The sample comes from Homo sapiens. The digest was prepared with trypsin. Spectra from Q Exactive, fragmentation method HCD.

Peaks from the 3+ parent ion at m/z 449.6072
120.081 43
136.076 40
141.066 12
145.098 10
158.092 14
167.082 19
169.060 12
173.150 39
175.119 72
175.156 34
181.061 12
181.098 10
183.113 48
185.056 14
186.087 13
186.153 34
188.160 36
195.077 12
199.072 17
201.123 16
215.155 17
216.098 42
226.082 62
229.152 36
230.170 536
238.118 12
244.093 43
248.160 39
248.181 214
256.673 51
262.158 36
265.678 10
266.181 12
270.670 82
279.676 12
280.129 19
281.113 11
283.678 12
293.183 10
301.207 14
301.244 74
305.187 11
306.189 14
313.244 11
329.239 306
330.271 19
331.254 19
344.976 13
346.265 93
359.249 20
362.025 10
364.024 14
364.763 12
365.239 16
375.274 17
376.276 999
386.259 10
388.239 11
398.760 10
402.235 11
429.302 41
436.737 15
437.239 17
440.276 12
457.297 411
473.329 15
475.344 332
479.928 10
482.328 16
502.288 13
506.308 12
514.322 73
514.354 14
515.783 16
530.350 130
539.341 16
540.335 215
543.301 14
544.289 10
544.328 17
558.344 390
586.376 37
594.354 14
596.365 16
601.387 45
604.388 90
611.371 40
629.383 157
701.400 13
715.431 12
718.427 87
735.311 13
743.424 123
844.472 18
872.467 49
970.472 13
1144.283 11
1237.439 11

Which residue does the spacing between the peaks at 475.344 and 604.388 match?
The difference is 129.044, which corresponds to glutamate (E), residue mass 129.043.

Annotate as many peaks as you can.
y1 (376.28), y2 (475.34), y3 (604.39), y4 (718.43), b1 (329.24), b2 (457.30), b3 (558.34), b4 (629.38), b5 (743.42), b6 (872.47), y1-NH3 (359.25), y3-H2O (586.38), y4-NH3 (701.40), b2-NH3 (440.28), b3-H2O (540.34), b4-H2O (611.37), a1 (301.24), a2 (429.30), a3 (530.35), a4 (601.39), a5 (715.43), a6 (844.47), internal AN-CO (158.09), internal AN (186.09), internal NE-CO (216.10), internal NE-H2O (226.08), internal NE (244.09), intact tag (230.17)

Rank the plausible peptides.
[TMT6plex]-VQTANEVK[TMT6plex]
Match probability: 0.99

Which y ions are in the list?
y1, y2, y3 and y4.

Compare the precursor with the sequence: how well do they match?
Error +2.0 ppm vs. calculated m/z 449.6063.

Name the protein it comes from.
Kinesin-1 heavy chain (KIF5B, P33176), residues 691 to 698.

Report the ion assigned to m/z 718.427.
The peak at m/z 718.427 belongs to y4, i.e. the last 4 residues (NEVK), charge 1+.